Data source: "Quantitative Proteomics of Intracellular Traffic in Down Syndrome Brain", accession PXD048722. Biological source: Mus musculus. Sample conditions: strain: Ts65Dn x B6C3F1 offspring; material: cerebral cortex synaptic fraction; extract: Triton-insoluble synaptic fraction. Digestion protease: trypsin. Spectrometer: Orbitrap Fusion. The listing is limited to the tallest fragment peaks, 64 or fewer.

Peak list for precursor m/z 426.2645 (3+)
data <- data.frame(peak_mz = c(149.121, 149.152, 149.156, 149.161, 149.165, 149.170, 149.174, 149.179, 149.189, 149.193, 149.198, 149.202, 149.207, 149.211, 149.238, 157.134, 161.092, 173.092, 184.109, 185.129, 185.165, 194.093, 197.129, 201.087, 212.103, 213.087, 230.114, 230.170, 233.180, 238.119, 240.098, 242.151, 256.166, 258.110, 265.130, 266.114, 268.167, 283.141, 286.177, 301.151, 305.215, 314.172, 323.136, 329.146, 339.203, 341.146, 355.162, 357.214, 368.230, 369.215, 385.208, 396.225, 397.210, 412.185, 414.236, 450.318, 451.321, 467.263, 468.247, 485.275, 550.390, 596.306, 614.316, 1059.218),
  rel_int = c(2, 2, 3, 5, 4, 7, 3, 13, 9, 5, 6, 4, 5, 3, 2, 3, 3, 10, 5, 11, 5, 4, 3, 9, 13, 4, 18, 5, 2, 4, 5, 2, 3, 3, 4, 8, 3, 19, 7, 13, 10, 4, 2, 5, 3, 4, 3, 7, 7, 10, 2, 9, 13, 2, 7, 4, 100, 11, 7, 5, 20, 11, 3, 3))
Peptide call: QTALAELVK(+304.21)
Probability correct: 0.99
Matched intensity: 65%
Cleavages seen: 7 of 8
Source protein: Albumin (Alb, P07724)
Residues the ladder does not order: Q1-T2
Matched peaks:
mz,ion
451.32,y1
550.39,y2
283.14,b3-H2O
230.11,b2
301.15,b3
212.10,b2-H2O
397.21,b4-NH3
467.26,b5-H2O
596.31,b6-H2O
185.13,internal AL
305.22,cleaved tag
173.09,internal TA
201.09,internal AE
396.23,b4-H2O
414.24,b4
286.18,internal TAL
357.21,internal TALA
468.25,b5-NH3
485.28,b5
314.17,internal LAE
213.09,b2-NH3
614.32,b6
157.13,internal AL-CO
256.17,internal ALA
268.17,internal TAL-H2O
385.21,internal ALAE